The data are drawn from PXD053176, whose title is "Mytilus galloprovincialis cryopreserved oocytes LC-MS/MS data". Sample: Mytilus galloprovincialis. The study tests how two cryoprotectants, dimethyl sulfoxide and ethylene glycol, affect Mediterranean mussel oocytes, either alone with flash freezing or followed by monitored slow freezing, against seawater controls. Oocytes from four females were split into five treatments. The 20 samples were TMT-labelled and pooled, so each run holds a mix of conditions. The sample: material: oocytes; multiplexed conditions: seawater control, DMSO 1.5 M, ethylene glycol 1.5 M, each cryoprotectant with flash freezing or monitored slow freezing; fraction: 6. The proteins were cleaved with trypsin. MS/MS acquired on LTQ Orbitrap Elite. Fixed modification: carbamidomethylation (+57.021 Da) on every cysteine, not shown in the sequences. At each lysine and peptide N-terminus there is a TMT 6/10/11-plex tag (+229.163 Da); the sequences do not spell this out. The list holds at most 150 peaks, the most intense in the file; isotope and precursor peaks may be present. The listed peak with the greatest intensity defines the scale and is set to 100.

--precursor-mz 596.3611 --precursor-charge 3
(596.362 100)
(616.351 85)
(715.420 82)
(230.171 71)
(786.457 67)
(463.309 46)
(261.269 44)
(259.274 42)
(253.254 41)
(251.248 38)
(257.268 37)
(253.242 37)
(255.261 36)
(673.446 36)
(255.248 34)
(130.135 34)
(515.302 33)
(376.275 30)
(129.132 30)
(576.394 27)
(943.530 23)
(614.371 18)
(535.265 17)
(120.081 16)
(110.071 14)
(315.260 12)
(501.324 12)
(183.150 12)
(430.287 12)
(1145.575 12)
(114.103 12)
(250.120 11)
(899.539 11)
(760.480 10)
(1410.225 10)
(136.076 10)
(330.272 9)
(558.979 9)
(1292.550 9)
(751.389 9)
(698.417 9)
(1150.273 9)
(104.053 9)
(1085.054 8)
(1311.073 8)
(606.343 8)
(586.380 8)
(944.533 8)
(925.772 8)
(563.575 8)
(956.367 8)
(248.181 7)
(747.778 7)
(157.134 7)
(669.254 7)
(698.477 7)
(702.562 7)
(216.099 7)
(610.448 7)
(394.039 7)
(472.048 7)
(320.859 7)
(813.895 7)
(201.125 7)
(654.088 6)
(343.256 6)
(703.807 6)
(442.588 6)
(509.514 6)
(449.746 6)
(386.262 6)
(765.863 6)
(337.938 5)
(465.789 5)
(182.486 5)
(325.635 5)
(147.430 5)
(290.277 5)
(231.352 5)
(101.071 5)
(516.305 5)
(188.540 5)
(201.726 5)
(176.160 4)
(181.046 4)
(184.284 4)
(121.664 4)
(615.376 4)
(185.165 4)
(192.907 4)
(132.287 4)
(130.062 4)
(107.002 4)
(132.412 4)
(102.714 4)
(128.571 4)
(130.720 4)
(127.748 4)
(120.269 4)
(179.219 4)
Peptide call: LSAN(+0.98)VALQSPISK, 99%
Formula: C74[13C]8H141N17[15N]2O24 | Theoretical neutral mass: 1786.0606 Da | Bonds covered: 12 of 12 | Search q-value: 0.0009 | Order not shown by the fragments: none
Peak annotations: 376.275 y1 +K; 463.309 y2 +S; 576.394 y3 +I; 673.446 y4 +P; 760.480 y5 +S; 343.256 b1 +L; 430.287 b2 +S; 501.324 b3 +A; 616.351 b4 +N(+0.98); 715.420 b5 +V; 786.457 b6 +A; 899.539 b7 +L; 315.260 a1; 596.362 precursor 3+; 101.071 immonium Q; 230.171 intact tag; 129.132 tag reporter; 130.135 tag reporter